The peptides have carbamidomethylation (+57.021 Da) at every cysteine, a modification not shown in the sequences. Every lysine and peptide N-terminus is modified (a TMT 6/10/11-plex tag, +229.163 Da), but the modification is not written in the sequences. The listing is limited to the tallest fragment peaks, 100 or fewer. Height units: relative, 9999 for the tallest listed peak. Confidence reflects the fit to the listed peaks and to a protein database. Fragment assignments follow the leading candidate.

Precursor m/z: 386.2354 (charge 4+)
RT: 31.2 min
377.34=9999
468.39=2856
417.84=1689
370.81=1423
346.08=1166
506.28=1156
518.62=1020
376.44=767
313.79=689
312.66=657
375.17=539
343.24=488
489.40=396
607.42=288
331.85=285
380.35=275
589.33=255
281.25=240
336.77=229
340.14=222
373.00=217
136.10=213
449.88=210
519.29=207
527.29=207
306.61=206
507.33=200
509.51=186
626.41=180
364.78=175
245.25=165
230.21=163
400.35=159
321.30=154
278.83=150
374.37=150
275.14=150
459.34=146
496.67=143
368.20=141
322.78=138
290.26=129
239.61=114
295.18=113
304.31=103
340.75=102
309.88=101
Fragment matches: 136.10 is imm. Y, 313.79 is y3^2+, 343.24 is b1, 376.44 is y1, 417.84 is y5^2+, 468.39 is y6^2+, 489.40 is y2, 506.28 is b2, 507.33 is b2 iso1, 518.62 is b7-18^2+ or y7^2+, 527.29 is b7^2+, 589.33 is b3-18, 607.42 is b3
Best candidate: LYTTAHHLK, probability 99%
Elemental formula: C66[13C]8H118N16[15N]2O17
Theoretical neutral mass: 1540.9131 Da
Mass error: -0.4 ppm
Intensity explained: 35%
Bonds covered: 7 of 8
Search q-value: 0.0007
Observed mass: 1540.912 Da

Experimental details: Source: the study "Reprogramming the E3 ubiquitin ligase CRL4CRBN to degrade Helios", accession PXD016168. Sample source (organism): Homo sapiens. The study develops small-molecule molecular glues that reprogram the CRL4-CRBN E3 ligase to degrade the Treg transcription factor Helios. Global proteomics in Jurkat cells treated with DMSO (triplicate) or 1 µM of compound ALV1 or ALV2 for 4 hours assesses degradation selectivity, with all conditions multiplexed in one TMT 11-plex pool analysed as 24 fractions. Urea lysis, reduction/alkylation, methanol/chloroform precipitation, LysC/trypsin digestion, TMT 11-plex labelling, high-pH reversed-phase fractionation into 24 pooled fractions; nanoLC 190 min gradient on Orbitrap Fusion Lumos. The sample: run type: fraction series; strain: Jurkat; material: cells; health: T-cell acute lymphoblastic leukemia cell line; time: 4 hours; tmt channels: vehicle (DMSO) x3, ALV1 1 µM, ALV2 1 µM; fraction: 5. Proteolysis: trypsin. Note that the data were acquired on Orbitrap Fusion Lumos with CID fragmentation. Low-resolution MS/MS; allow 0.5 m/z on fragment masses.